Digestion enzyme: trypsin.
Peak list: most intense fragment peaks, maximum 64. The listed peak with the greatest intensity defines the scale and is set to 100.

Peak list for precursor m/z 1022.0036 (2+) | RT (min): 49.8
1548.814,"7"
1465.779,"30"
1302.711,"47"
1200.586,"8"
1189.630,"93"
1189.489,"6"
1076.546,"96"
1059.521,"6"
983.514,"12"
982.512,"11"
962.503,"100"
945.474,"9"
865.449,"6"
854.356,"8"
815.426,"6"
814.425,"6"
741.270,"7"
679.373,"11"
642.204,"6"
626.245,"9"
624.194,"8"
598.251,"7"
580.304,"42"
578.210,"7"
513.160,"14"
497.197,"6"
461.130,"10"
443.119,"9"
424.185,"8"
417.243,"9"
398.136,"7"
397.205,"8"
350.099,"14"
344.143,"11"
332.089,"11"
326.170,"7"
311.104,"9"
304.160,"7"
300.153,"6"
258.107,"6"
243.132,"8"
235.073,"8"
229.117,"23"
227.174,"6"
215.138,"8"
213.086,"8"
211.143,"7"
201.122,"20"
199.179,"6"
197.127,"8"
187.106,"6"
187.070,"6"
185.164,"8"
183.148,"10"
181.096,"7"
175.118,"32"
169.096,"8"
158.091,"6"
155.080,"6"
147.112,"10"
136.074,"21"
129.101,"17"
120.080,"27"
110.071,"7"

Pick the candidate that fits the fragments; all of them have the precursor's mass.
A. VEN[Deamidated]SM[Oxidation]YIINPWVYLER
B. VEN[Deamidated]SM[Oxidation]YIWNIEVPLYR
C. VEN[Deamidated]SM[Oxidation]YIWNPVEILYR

A
Matching the b and y ions to the spectrum gives 16 for A, 9 for B and 9 for C.

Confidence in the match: secure, 99%
Fragment assignments:
ion	m/z
y1	175.118
y2	304.160
y3	417.243
y4	580.304
y5	679.373
y6	865.449
y7	962.503
y8	1076.546
y9	1189.630
y10	1302.711
y11	1465.779
b2	229.117
b3	344.143
b5	578.210
b6	741.270
b7	854.356
y1-17	158.091
y7-17	945.474
y8-17	1059.521
y12-64	1548.814
a2	201.122
internal-II-28	199.179
internal-LE-28	215.138
internal-II	227.174
internal-SM[Oxidation]	235.073
internal-LE	243.132
internal-M[Oxidation]Y	311.104
internal-N[Deamidated]SM[Oxidation]-18	332.089
internal-N[Deamidated]SM[Oxidation]	350.099
internal-SM[Oxidation]Y	398.136
internal-M[Oxidation]YI	424.185
internal-N[Deamidated]SM[Oxidation]Y	513.160
Imm-Y	136.074